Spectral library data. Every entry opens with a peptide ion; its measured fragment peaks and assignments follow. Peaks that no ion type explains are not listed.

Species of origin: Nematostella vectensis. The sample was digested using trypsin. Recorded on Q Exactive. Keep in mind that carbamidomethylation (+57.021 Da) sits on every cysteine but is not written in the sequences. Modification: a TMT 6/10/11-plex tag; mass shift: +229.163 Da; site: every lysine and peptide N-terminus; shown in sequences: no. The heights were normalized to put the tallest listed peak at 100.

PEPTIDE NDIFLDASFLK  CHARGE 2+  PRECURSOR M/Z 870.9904
120.079(15) (Imm-F)
230.167(98) (whole tag)
316.214(6) (a_1)
344.209(18) (b_1)
376.271(54) (y_1)
459.234(100) (b_2)
489.354(22) (y_2)
544.323(6) (a_3)
572.317(37) (b_3)
636.420(11) (y_3)
691.389(6) (a_4)
719.382(25) (b_4)
723.451(12) (y_4)
794.487(28) (y_5)
832.466(8) (b_5)
909.513(13) (y_6)
947.491(31) (b_6)
1018.528(8) (b_7)
1022.594(8) (y_7)
1105.556(6) (b_8)
1169.660(10) (y_8)
Assignment confidence: 0.90

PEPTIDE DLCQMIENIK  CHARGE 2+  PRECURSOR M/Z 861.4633
230.167(100) (whole tag)
317.198(6) (a_1)
345.193(52) (b_1)
376.271(68) (y_1)
430.281(13) (a_2)
458.275(20) (b_2)
489.354(20) (y_2)
590.310(10) (a_3)
603.396(25) (y_3)
618.304(24) (b_3)
732.436(31) (y_4)
845.519(19) (y_5)
849.403(10) (a_5)
852.454(11) (prec-H2O(2+))
877.400(49) (b_5)
976.558(16) (y_6)
990.483(26) (b_6)
1104.616(11) (y_7)
1119.524(27) (b_7)
1233.566(28) (b_8)
1264.645(12) (y_8)
1346.648(14) (b_9)
1377.727(11) (y_9)
Assignment confidence: 0.99